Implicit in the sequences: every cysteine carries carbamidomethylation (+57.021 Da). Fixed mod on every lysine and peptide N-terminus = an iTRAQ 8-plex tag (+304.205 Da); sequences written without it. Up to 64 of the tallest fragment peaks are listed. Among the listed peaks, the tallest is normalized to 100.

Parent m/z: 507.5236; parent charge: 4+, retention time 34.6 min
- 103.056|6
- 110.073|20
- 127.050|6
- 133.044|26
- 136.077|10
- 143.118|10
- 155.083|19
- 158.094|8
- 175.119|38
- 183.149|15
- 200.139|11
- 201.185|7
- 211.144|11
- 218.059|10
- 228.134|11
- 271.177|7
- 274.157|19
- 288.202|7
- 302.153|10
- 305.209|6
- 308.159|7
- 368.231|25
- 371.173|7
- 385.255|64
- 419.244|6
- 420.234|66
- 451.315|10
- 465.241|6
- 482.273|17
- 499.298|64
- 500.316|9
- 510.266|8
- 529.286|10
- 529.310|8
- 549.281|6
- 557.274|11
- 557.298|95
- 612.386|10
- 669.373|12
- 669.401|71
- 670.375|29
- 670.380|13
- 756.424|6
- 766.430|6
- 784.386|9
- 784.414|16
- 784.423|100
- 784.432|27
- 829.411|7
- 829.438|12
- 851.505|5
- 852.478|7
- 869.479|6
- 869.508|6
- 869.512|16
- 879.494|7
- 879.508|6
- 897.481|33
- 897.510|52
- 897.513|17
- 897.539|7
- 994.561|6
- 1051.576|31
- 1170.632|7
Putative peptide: DHINLPGFCGLNPLR (almost certain, 99%)
Mods: only the fixed ones
Calculated monoisotopic mass: 2026.0725 Da
Precursor mass error: -3.6 ppm
Bonds covered: 14 of 14
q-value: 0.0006
Protein: Purine nucleoside phosphorylase (PNP, A0ABI7XWD4)
Protein positions: 148-162
Neutral mass: 2026.065 Da
Order taken from the database: none
Peak identities: 110.073 -> Imm-H, 133.044 -> Imm-C(cam), 155.083 -> int. PG, 158.094 -> y1-NH3, 175.119 -> y1, 183.149 -> int. LP-CO, 200.139 -> int. IN-CO, 211.144 -> int. LP, 218.059 -> int. CG, 228.134 -> int. IN, 271.177 -> y2-NH3, 288.202 -> y2, 305.209 -> tag ion, 368.231 -> y3-NH3, 385.255 -> y3, 420.234 -> b1, 482.273 -> y4-NH3, 499.298 -> y4, 557.274 -> y10-NH3²⁺, 557.298 -> b2, 612.386 -> y5, 669.401 -> y6, 670.380 -> b3, 756.424 -> a4, 784.423 -> b4, 829.438 -> y7, 869.512 -> a5, 879.494 -> b5-H2O, 897.510 -> b5, 994.561 -> b6, 1051.576 -> b7

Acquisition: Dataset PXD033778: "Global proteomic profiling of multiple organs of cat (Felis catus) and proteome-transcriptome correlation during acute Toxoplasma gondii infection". The sample material stems from Felis catus. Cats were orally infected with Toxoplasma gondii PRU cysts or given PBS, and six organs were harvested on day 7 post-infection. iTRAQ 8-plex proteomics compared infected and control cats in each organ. Conditions of this sample: time: 7 days post-infection. Digestion was done with trypsin. Source instrument: TripleTOF 5600.